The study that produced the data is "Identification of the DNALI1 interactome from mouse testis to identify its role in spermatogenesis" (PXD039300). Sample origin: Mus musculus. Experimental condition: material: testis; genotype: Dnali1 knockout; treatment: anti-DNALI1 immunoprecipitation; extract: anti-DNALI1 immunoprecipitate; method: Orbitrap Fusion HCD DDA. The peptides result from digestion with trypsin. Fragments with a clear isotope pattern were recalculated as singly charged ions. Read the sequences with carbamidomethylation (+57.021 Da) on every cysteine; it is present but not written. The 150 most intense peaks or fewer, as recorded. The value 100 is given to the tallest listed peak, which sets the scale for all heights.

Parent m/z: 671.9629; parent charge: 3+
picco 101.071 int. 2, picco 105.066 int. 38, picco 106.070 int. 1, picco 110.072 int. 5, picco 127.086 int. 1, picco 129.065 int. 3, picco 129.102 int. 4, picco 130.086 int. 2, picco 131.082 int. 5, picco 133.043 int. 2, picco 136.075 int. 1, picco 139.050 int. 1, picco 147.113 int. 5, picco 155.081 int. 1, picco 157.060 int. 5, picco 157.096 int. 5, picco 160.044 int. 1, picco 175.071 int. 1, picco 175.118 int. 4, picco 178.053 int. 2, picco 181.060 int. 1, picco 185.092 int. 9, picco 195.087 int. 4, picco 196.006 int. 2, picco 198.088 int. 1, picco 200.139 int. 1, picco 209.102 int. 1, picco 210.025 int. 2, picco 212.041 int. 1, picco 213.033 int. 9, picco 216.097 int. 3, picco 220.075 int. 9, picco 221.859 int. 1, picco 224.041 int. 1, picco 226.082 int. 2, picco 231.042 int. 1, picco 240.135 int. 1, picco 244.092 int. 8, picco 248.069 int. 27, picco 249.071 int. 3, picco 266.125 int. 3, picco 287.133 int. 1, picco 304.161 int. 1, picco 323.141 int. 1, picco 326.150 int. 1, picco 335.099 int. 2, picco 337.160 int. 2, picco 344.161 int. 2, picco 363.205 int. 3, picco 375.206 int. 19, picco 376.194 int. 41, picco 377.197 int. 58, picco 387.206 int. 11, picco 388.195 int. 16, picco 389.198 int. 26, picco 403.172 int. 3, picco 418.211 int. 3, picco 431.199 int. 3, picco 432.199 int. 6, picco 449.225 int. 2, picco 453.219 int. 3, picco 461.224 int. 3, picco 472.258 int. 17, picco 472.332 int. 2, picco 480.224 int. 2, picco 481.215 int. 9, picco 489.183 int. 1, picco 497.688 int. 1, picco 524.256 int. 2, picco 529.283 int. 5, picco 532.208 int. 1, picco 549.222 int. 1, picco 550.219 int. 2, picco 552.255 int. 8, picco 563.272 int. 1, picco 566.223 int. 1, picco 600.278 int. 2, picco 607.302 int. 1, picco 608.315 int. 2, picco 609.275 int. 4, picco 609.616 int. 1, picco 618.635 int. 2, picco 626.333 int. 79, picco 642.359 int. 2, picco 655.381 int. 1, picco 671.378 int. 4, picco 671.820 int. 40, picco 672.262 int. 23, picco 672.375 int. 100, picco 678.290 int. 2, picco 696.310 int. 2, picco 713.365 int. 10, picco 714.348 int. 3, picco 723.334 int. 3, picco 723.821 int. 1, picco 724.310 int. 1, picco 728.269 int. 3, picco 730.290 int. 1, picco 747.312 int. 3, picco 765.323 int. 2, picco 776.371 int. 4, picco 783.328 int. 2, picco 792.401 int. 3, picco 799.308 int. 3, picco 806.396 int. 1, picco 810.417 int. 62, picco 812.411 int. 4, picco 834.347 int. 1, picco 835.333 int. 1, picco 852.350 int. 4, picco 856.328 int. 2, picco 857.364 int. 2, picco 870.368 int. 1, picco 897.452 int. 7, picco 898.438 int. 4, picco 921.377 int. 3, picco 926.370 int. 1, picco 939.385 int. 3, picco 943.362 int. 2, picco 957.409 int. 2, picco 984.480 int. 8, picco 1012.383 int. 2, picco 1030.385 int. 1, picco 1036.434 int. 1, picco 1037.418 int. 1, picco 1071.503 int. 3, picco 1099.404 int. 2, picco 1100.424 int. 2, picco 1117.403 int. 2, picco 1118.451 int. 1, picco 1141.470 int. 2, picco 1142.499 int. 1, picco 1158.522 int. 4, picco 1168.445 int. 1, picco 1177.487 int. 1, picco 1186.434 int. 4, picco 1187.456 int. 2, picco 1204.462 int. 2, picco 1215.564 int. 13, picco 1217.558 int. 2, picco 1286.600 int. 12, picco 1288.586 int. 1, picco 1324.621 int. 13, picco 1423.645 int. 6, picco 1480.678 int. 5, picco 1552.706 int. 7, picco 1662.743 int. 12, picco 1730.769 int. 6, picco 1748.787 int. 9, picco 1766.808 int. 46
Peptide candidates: {"SCSQAGHAGSSSSPSPGPPMK": "near certain"}
Elemental formula: C80H128N26O31S2; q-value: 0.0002; Source protein: Nuclear transition protein 2 (Tnp2, P11378); Taxon: Mus musculus; Precursor neutral mass: 2012.867 Da
Assignments: 147.11 = y1; 375.21 = y3; 472.26 = y4; 529.28 = y5; 626.33 = y6; 713.37 = y7; 810.42 = y8; 897.45 = y9; 449.23 = y9 2+; 984.48 = y10; 1071.50 = y11; 1158.52 = y12; 1215.56 = y13; 1286.60 = y14; 1423.65 = y15; 1480.68 = y16; 776.37 = y17 2+; 1766.81 = y19; 248.07 = b2; 335.10 = b3; 728.27 = b7; 799.31 = b8; 856.33 = b9; 943.36 = b10; 1030.39 = b11; 1204.46 = b13; 129.10 = y1-H2O; 130.09 = y1-NH3; 792.40 = y8-H2O; 1662.74 = y18-NH3; 1748.79 = y19-H2O; 1012.38 = b11-H2O; 1099.40 = b12-H2O; 1100.42 = b12-NH3; 550.22 = b12-H2O 2+; 1186.43 = b13-H2O; 1187.46 = b13-NH3; 220.08 = a2; 127.09 = internal PG-CO; 129.07 = internal AG; 155.08 = internal PG; 157.06 = internal SS-H2O; 157.10 = internal SP-CO; 175.07 = internal SS; 185.09 = internal SP; 195.09 = internal GH; 198.09 = internal SQ-H2O; 209.10 = internal HA; 216.10 = internal SQ; 266.13 = internal AGH; 287.13 = internal SQA; 326.15 = internal PPM; 337.16 = internal AGHA; 480.22 = internal PGPPM; 101.07 = imm. Q; 110.07 = imm. H; 133.04 = imm. C(cam); 249.07 = b2 iso1